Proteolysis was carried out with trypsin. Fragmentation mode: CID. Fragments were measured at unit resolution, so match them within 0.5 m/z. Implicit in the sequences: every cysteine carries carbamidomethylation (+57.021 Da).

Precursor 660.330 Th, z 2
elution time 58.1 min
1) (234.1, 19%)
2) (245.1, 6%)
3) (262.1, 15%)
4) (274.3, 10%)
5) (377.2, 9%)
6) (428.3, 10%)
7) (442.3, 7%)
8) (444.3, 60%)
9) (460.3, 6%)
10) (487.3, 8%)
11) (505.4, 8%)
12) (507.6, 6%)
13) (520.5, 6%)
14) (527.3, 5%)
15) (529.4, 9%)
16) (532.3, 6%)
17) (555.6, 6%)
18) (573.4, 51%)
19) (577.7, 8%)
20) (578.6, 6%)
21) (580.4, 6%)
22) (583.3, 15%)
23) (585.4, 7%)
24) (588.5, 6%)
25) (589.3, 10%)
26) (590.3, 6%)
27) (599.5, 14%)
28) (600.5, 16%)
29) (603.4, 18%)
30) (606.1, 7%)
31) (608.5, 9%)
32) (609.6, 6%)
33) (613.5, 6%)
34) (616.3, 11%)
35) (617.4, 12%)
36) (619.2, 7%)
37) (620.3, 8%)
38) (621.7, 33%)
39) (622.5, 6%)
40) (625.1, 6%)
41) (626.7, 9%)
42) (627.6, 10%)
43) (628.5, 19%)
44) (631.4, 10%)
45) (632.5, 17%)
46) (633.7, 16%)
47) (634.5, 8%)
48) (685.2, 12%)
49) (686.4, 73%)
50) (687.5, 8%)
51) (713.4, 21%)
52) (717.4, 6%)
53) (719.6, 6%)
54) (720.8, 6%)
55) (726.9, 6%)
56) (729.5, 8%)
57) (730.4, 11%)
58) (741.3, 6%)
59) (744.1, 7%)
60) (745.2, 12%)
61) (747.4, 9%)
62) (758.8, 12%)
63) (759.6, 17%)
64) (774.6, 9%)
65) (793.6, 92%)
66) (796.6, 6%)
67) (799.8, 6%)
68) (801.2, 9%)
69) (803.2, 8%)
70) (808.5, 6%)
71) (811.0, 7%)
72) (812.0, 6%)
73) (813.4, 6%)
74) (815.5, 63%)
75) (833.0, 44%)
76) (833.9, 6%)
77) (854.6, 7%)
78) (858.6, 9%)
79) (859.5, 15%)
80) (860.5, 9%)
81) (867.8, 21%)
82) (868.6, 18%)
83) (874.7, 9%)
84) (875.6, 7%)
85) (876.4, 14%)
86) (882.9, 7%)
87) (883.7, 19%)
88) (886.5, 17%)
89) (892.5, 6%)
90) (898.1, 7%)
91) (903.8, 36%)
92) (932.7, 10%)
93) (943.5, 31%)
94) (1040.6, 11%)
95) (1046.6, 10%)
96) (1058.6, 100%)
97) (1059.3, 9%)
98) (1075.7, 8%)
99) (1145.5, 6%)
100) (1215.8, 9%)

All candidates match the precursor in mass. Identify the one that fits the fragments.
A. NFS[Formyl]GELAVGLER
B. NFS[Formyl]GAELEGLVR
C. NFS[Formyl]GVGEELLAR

B: NFS[Formyl]GAELEGLVR.

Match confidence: strong
Fragment matches: y10 = 1058.6, y6 = 686.4, y7 = 815.5, y4 = 444.3, y5 = 573.4, y9 = 943.5, a2 = 234.1, y11(2+) = 603.4, y8 = 886.5, b2 = 262.1, b8 = 876.4, b7-17 = 730.4, b6-18 = 616.3, b10 = 1046.6, y2 = 274.3, b7 = 747.4, b3 = 377.2, y6 isotope = 687.5, b5 = 505.4, b5-18 = 487.3, b11 = 1145.5, b2-17 = 245.1